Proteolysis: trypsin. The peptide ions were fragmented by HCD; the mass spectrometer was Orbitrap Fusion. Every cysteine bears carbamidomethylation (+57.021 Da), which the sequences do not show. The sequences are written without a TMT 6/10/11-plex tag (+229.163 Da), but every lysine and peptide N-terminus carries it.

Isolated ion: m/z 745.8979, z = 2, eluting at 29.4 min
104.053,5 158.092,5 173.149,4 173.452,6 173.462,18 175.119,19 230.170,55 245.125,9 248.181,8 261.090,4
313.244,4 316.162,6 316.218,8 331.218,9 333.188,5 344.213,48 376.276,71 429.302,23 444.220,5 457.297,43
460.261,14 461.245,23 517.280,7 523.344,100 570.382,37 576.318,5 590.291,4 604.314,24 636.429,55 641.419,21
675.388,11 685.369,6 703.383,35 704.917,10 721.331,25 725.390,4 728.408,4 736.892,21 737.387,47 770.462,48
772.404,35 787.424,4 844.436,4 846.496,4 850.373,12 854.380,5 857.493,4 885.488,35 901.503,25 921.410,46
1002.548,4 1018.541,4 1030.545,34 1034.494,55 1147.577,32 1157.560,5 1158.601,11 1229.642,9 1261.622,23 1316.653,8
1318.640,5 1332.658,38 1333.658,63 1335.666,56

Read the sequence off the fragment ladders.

The uncharged mass of the precursor at m/z 745.8979 (2+) is 1489.781 Da.

y-ion series, C-terminus onward, starting at 19.018 (water plus a proton):
y1 175.119: +156.101 = R
y3 333.188: +158.069 = a gap that could be A + S, or G + T
y4 461.245: +128.057 = Q
y5 590.291: +129.046 = E
y6 721.331: +131.040 = M
y7 850.373: +129.042 = E
y8 921.410: +71.037 = A
y9 1034.494: +113.084 = L/I
y10 1147.577: +113.083 = L/I
MH+ minus the last y ion: 343.21 = N with the terminal +229.16

Starting from a proton (1.007), the b series reads from the N-terminus:
b1 344.213: +343.206 = N with the terminal +229.16
b2 457.297: +113.084 = L/I
b3 570.382: +113.085 = L/I
b4 641.419: +71.037 = A
b5 770.462: +129.043 = E
b6 901.503: +131.041 = M
b7 1030.545: +129.042 = E
b8 1158.601: +128.056 = Q
b9 1229.642: +71.041 = A
(MH+ - H2O) less the final b ion: 243.14 = a gap that could be R + S

Between the cleavages of b 1229.642 and y 175.119, by the precursor mass: 87.03 = S

Answer: the peptide is NIIAEMEQASR, with calculated mass 1489.776 Da. The steps do not tell L from I, so the letters chosen there are not shown by the ladders.

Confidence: high, 99%
Explained peaks:
175.119: y1
333.188: y3
461.245: y4
590.291: y5
721.331: y6
850.373: y7
921.410: y8
1034.494: y9
1147.577: y10
344.213: b1
457.297: b2
570.382: b3
641.419: b4
770.462: b5
901.503: b6
1030.545: b7
1158.601: b8
1229.642: b9
158.092: y1-NH3
245.125: y2-NH3
316.162: y3-NH3
444.220: y4-NH3
316.218: a1
429.302: a2
1002.548: a7
736.892: prec-H2O(2+)
737.387: prec-NH3(2+)
261.090: internal EM
104.053: imm(M)
230.170: tag ion